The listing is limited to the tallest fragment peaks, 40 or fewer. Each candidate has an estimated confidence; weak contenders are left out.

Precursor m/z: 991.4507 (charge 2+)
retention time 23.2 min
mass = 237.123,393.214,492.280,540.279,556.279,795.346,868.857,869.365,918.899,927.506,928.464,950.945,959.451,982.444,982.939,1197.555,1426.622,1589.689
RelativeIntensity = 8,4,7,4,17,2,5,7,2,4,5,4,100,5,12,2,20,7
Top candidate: TYKFEGEARDNDYM(+15.99)VK (0.90)
Elemental formula: C86H128N22O30S
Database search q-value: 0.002
Neutral mass: 1980.887 Da
Marked peaks: 237.123 a(2); 393.214 b(3); 492.280 y(4)-CH4SO; 540.279 b(4); 556.279 y(4); 795.346 b(13)²⁺; 868.857 b(14)²⁺; 869.365 b(14)²⁺ isotope; 959.451 precursor-CH4SO²⁺; 982.444 precursor-H2O²⁺; 982.939 precursor-NH3²⁺; 1197.555 b(10); 1426.622 b(12); 1589.689 b(13)

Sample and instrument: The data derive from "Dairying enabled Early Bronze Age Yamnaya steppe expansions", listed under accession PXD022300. Sample conditions: organism: Homo sapiens; material: dental calculus (ancient). The digestion used trypsin. Spectrometer: Q Exactive HF.